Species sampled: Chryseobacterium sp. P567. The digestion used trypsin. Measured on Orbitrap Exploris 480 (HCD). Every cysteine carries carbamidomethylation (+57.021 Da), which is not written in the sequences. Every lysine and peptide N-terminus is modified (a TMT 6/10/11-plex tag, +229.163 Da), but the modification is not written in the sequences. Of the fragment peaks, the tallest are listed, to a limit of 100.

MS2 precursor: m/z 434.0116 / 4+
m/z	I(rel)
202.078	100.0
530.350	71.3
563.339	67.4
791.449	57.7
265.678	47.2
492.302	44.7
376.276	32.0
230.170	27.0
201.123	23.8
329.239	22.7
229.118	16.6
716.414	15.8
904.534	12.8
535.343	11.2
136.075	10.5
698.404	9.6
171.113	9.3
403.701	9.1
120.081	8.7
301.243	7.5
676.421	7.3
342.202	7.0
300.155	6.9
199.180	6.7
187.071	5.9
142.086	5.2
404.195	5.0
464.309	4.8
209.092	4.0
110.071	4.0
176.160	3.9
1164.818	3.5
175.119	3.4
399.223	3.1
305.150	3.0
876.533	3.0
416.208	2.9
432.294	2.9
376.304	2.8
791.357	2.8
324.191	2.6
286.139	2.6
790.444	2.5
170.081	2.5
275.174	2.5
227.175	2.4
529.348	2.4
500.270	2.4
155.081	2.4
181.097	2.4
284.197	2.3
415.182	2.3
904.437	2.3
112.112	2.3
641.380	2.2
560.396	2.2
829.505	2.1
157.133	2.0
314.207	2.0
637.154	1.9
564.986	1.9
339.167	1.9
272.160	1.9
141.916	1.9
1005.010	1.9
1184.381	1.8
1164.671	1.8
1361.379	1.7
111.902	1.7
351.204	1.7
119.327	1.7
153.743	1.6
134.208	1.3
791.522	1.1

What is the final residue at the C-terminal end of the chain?
K = lysine.

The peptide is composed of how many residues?
Residues: 12.

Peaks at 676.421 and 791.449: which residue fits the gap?
A difference of 115.028 is observed; it matches aspartate (D), residue mass 115.027.

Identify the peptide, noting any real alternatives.
VYAIDIIGEPGK
Match probability: 0.99

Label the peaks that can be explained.
136.075 is immonium Y, 155.081 is internal PG, 171.113 is internal IG, 187.071 is internal GE, 199.180 is internal II-CO, 201.123 is internal ID-CO, 227.175 is internal II, 229.118 is internal ID, 230.170 is intact tag, 265.678 is y3++, 284.197 is internal IIG, 300.155 is internal AID, 301.243 is a1, 329.239 is b1, 342.202 is internal IDI, 376.276 is y1, 399.223 is internal DIIG, 464.309 is a2, 492.302 is b2, 530.350 is y3, 535.343 is a3, 563.339 is b3, 641.380 is y4-H2O, 676.421 is b4, 698.404 is y5-H2O, 716.414 is y5, 791.449 is b5, 829.505 is y6, 876.533 is a6, 904.534 is b6

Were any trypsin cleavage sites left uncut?
Zero missed sites.

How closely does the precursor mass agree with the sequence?
The m/z calculates to 434.0117, so the error is -0.2 ppm.